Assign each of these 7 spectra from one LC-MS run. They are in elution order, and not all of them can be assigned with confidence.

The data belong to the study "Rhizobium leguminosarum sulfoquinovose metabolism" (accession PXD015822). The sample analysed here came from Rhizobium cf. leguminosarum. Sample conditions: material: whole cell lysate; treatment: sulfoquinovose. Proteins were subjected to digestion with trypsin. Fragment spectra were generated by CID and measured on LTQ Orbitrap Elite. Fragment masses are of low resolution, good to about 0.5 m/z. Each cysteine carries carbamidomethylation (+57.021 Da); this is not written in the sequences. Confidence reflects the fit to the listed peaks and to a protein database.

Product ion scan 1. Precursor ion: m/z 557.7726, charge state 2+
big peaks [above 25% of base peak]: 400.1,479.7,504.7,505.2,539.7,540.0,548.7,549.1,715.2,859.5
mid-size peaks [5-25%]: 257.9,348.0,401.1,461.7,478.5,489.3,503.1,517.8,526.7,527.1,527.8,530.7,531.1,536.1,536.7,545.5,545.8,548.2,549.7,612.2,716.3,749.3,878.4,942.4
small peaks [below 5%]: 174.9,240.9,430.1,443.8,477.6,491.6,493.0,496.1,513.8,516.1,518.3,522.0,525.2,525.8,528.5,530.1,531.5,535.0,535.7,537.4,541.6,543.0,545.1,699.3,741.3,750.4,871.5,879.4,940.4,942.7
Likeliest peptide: HVEHPDPQR - 90%
Calculated mass: 1113.5316 Da
Explained intensity: 23%
Order not shown by the fragments: H1-V2, P5-D6, P7-Q8
Interpreted peaks: 174.9 y1 | 400.1 y3 | 612.2 y5 | 749.3 y6 | 878.4 y7 | 503.1 b4 | 715.2 b6 | 940.4 b8 | 348.0 b3-H2O | 549.1 precursor-H2O 2+ | 401.1 y3 M+1 | 716.3 b6 M+1 | 750.4 y6 M+1 | 879.4 y7 M+1

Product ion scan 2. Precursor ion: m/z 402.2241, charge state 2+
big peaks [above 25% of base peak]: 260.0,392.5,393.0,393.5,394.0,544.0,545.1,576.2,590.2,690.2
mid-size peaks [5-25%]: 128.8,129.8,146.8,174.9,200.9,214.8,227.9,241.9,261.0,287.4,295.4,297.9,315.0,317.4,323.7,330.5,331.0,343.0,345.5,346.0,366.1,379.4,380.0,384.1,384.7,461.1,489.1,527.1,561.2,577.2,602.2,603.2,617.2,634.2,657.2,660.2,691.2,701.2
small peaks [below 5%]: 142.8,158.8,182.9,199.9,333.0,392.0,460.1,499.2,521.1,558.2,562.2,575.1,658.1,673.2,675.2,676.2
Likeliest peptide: no confident match

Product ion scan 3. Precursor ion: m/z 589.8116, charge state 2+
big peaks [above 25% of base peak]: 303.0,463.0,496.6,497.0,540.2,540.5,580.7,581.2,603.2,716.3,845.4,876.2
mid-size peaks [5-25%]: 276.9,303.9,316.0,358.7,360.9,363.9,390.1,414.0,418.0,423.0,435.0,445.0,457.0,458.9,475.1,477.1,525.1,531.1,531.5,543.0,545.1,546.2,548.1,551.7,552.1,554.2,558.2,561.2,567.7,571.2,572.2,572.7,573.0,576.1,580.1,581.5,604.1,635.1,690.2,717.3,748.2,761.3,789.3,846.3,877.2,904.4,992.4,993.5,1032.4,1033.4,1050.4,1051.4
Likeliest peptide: VSFEIGQDRK - 99%
Calculated mass: 1177.6091 Da
Explained intensity: 59%
Order not shown by the fragments: none
Interpreted peaks: 303.0 y2 | 418.0 y3 | 546.2 y4 | 603.2 y5 | 716.3 y6 | 358.7 y6 2+ | 845.4 y7 | 992.4 y8 | 496.6 y8 2+ | 540.2 y9 2+ | 463.0 b4 | 576.1 b5 | 761.3 b7 | 876.2 b8 | 1032.4 b9 | 316.0 b3-H2O | 445.0 b4-H2O | 558.2 b5-H2O | 435.0 a4 | 580.7 precursor-H2O 2+ | 604.1 y5 M+1 | 717.3 y6 M+1 | 846.3 y7 M+1 | 877.2 b8 M+1 | 993.5 y8 M+1 | 1033.4 b9 M+1

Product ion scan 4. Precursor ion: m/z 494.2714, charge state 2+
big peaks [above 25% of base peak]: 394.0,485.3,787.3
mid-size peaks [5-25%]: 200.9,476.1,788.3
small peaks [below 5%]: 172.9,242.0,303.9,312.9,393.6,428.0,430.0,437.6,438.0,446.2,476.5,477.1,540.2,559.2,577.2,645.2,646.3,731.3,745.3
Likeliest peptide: LSPLEATEK - 80%; else another sequence or form - 20%
Interpreted peaks: 787.3 y7 | 394.0 y7 2+ | 200.9 b2 | 172.9 a2 | 485.3 precursor-H2O 2+ | 788.3 y7 M+1

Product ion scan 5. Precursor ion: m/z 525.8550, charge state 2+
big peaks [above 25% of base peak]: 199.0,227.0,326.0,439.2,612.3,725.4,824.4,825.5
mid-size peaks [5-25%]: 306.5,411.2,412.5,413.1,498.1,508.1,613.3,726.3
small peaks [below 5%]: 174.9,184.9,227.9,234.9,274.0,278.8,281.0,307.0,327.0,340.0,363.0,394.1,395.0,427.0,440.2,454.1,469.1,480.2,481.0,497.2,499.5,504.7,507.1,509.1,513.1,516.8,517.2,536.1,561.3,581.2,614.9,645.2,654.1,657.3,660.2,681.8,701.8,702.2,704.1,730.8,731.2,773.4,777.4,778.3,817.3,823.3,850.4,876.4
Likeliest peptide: LIVLPQLVR - 90%
Calculated mass: 1049.6961 Da
Explained intensity: 79%
Order not shown by the fragments: P5-L7
Interpreted peaks: 612.3 y5 | 725.4 y6 | 824.4 y7 | 412.5 y7 2+ | 227.0 b2 | 326.0 b3 | 439.2 b4 | 777.4 b7 | 876.4 b8 | 497.2 y4-H2O | 498.1 y4-NH3 | 199.0 a2 | 411.2 a4 | 516.8 precursor-H2O 2+ | 440.2 b4 M+1 | 613.3 y5 M+1 | 726.3 y6 M+1 | 825.5 y7 M+1

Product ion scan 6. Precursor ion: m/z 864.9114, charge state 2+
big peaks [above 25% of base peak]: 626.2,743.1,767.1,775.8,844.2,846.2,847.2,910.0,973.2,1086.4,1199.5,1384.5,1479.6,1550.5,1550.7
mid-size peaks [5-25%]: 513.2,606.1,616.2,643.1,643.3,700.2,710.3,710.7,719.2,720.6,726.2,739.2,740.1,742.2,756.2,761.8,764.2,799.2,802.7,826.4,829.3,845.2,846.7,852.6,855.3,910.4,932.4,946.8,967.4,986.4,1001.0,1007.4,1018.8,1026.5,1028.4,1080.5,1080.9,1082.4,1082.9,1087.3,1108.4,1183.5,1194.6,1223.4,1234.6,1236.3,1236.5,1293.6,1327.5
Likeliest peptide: not identified

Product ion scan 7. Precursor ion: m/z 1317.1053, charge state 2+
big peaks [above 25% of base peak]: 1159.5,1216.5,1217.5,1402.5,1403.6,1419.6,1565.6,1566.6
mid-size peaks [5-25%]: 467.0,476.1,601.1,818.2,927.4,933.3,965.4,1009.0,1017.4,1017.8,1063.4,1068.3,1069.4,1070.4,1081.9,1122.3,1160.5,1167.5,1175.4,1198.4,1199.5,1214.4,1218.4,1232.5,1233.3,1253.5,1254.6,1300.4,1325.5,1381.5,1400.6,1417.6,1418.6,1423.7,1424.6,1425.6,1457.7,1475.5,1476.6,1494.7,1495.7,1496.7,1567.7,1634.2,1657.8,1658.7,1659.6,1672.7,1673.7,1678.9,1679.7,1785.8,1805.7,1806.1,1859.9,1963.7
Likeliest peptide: unidentified